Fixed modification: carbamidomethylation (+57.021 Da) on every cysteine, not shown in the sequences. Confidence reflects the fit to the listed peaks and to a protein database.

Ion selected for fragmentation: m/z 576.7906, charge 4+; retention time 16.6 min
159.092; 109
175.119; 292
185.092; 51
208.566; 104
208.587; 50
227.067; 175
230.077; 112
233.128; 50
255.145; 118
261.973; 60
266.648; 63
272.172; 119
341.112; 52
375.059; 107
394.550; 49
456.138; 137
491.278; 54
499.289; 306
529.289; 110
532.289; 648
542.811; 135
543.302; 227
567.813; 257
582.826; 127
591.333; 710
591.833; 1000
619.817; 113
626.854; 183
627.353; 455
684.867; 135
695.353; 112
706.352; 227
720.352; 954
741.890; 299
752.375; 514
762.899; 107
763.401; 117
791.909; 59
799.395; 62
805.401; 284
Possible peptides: no confident match
Neutral mass: 2303.133 Da

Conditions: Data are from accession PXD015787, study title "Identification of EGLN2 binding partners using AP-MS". Sample source (organism): Homo sapiens. Recorded for this sample: material: cell lysate GST pull-down; extract: GST affinity purification, tryptic peptides. Digestion was done with trypsin. The peptide ions were fragmented by HCD; the mass spectrometer was Q Exactive.